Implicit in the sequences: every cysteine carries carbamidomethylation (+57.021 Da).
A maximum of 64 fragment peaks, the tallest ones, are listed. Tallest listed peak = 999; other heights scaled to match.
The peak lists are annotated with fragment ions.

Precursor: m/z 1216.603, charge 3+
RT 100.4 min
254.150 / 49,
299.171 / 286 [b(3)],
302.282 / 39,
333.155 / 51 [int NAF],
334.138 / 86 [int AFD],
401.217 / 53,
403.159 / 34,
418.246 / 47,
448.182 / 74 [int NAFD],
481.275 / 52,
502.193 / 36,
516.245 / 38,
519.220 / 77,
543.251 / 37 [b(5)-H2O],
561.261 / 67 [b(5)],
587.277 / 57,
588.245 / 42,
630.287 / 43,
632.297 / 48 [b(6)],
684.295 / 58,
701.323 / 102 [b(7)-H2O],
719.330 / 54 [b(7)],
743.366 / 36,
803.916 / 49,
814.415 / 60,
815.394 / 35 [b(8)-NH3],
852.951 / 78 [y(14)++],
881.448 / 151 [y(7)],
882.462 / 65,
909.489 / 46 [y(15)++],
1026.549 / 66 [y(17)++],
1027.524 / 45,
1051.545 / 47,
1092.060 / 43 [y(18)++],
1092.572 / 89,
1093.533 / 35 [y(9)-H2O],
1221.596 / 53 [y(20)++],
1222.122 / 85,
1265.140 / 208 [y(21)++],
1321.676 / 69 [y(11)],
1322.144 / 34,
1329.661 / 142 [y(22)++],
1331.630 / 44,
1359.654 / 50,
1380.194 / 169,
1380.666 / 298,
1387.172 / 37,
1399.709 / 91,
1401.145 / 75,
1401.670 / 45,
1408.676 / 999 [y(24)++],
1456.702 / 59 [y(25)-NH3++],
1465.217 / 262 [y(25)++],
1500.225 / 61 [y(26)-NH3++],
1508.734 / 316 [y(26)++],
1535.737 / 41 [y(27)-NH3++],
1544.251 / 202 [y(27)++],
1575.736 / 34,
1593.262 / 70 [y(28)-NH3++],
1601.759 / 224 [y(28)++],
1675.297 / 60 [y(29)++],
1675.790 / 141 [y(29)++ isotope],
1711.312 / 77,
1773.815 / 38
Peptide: INAFDASIGTESCVMSFIVQRPITEPGFYLER [high, 99%]
PTMs: only the fixed ones | Cleavages seen: 15 of 31 | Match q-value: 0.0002 | From protein: Ribulose bisphosphate carboxylase small subunit (rbcS, P24395) | Location: 82-113 | Taxon: Ectocarpus siliculosus | Neutral mass: 3646.787 Da

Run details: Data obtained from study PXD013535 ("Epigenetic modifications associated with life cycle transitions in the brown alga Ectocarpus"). This sample is of Ectocarpus siliculosus origin. The sample: strain: Ec32; material: histones from isolated nuclei; extract: acid-extracted histones, SDS-PAGE gel band, protease digest. For digestion, trypsin was used. Fragmentation by HCD; spectra measured on Q Exactive HF-X.